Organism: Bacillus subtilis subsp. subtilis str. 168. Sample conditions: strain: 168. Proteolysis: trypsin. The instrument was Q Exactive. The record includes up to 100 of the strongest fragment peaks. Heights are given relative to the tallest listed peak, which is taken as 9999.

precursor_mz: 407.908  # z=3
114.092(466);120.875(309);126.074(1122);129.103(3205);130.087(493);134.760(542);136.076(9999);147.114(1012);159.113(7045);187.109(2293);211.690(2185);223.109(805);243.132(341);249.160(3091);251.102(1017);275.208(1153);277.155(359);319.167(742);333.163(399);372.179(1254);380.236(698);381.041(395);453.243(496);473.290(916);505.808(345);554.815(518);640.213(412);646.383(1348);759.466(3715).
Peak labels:
- y_1, 147.114
- y_2, 275.208
- y_5, 646.383
- y_6, 759.466
- y_6++, 380.236
- y_8++, 473.290
- y_9++, 554.815
- b_2, 277.155
- y_1-H2O, 129.103
- y_1-NH3, 130.087
- a_2, 249.160
- int SV-CO, 159.113
- int SV, 187.109
- int YS-CO, 223.109
- int YS, 251.102
- int LEE, 372.179
- imm Y, 136.076
Sequence: LYSVLEELKK (confident)
Formula: C57H96N12O17 | Share of listed intensity explained: 83% | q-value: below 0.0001 | Protein: UDP-N-acetylglucosamine--N-acetylmuramyl-(pentapeptide) pyrophosphoryl-undecaprenol N-acetylglucosamine transferase (murG, P37585) | Position in protein: 354-363 | Organism: Bacillus subtilis | Measured neutral mass: 1220.702 Da | Order not fixed by the main ion series: S3-V4, E6-L8